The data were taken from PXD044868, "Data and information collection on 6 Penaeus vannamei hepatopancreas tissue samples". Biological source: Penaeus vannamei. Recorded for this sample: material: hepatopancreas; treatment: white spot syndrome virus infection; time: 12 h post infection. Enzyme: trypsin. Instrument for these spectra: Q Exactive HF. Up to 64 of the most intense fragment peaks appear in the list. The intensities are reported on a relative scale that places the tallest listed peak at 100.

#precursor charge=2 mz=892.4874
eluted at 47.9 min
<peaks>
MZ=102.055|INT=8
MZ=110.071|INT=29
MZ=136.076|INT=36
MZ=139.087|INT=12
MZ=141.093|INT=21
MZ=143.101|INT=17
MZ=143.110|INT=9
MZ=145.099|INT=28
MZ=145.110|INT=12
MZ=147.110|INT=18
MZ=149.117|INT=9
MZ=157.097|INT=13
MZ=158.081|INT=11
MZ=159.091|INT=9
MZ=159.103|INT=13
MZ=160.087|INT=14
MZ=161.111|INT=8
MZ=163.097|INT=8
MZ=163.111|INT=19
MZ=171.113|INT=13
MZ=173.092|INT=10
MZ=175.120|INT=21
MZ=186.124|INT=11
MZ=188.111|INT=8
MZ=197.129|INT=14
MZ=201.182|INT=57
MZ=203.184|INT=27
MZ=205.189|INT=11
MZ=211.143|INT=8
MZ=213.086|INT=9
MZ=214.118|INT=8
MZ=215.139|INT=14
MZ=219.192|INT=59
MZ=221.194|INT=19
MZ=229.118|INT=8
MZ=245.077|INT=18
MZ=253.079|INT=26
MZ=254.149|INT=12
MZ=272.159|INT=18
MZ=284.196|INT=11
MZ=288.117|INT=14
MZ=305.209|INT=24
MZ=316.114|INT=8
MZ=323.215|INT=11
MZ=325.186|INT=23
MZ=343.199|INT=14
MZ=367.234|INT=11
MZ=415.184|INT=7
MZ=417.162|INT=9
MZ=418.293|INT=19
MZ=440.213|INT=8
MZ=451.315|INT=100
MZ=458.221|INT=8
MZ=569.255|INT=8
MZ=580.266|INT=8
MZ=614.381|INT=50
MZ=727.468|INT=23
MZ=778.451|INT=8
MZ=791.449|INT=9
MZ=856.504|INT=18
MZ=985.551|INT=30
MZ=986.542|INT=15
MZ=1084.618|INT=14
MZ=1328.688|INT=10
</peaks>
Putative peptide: LGITADEVEELYK(+304.21) 0.99
Mods: an iTRAQ 8-plex tag on K13 | Formula: C73[13C]7H130N17[15N]O27 | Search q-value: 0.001 | Protein's organism: Penaeus vannamei | Order not shown by the fragments: L1-G2, T4-A5, D6-E7
Annotation: 102.055 is immonium E; 136.076 is immonium Y; 171.113 is b2; 254.149 is int. GIT-18; 272.159 is int. GIT; 284.196 is b3; 288.117 is int. TAD; 316.114 is int. ADE; 343.199 is int. GITA; 367.234 is b4-18; 415.184 is int. ADEV; 417.162 is int. TADE; 451.315 is y1; 614.381 is y2; 727.468 is y3; 856.504 is y4; 985.551 is y5; 1084.618 is y6; 1328.688 is y8